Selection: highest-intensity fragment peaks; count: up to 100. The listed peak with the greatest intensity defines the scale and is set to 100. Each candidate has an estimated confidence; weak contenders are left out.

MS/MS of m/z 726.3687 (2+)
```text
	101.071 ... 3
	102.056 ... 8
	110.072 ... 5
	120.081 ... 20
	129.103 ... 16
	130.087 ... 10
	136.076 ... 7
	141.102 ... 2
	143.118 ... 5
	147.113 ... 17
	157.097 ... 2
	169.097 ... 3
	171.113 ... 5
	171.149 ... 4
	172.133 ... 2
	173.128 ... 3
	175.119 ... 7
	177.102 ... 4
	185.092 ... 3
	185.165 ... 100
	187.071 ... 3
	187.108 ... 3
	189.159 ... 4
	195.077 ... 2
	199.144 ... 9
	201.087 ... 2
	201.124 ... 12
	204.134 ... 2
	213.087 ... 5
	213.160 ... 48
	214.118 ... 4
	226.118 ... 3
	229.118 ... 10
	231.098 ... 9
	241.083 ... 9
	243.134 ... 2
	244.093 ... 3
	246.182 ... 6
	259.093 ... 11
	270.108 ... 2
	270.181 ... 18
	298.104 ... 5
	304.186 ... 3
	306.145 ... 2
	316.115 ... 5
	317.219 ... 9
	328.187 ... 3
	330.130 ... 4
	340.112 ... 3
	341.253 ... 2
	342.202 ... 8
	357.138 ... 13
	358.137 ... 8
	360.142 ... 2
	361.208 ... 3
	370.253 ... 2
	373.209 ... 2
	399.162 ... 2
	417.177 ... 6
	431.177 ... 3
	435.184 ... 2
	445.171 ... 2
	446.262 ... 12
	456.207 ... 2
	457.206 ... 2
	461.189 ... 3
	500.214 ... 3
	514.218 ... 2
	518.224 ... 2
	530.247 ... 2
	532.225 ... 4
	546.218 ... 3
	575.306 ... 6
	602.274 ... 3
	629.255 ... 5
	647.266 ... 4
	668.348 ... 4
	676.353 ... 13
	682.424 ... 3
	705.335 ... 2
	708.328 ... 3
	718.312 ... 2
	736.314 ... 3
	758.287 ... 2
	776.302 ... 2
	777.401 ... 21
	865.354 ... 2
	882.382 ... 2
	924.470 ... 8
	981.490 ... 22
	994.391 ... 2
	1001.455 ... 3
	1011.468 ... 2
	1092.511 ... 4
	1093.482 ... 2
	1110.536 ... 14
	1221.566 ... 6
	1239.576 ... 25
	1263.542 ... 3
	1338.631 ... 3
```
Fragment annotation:
a2	185.165
b2	213.160
y11	1239.576
y9	981.490
y7	777.401
Imm-F	120.081
y1	147.113
y1-18	129.103
y10	1110.536
y6	676.353
int VE-28	201.124
y4	446.262
int EE	259.093
int VE	229.118
y1-17	130.087
y3	317.219
int EE-18	241.083
int TE	231.098
y8	924.470
b3	342.202
Imm-E	102.056
y11-18	1221.566
y2	246.182
y5	575.306
int EEG-18	298.104
int TE-18	213.087
int AV-28	143.118
int EEG	316.115
int AV	171.113
int EEA	330.130
int EG	187.071
int TEEA	431.177
int TTEE	461.189
int TEE	360.142
int GFT	306.145
int EA	201.087
Shortlist:
1) LVEEGFTTEEAVK [almost certain]
Formula: C64H102N14O24
Error: +2.6 ppm
Bonds covered: 11 of 12
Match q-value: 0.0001
Protein: Probable 2-oxoadipate dehydrogenase complex component E1 homolog (ogdh-2, Q23629)
Location: 456-468
Species: Caenorhabditis elegans

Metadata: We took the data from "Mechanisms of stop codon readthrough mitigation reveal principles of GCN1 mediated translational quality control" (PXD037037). Species in the dataset: Caenorhabditis elegans and Homo sapiens. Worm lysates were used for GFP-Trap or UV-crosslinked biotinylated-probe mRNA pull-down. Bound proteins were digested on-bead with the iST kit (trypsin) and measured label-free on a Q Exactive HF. The enzyme used for digestion was trypsin. Note that the data were acquired on Q Exactive HF with HCD fragmentation.